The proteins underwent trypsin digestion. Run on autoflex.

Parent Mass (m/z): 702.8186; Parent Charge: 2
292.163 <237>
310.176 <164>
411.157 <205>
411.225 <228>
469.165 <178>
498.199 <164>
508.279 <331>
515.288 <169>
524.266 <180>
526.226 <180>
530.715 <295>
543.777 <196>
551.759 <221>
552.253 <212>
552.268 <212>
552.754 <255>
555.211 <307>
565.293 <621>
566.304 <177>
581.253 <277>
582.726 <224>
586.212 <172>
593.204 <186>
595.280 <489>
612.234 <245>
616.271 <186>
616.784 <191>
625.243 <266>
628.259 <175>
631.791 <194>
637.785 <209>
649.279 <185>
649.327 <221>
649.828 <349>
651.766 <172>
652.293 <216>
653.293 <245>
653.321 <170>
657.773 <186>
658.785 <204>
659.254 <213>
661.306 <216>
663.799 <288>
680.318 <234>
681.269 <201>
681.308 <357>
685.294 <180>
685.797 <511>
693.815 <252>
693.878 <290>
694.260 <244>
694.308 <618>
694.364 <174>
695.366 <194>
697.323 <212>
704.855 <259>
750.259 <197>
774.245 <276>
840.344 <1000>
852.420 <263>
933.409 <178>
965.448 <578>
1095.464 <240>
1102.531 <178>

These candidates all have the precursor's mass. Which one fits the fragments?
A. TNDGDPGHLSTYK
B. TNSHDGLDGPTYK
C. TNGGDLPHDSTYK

B fits best.

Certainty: 99%
Ion assignments:
310.18 → y2
411.23 → y3
508.28 → y4
565.29 → y5
680.32 → y6
965.45 → y9
1102.53 → y10
551.76 → y10²⁺
595.28 → y11²⁺
652.29 → y12²⁺
555.21 → b5
612.23 → b6
840.34 → b8
1095.46 → b11
292.16 → y2-H2O
693.82 → p-H2O²⁺
694.31 → p-NH3²⁺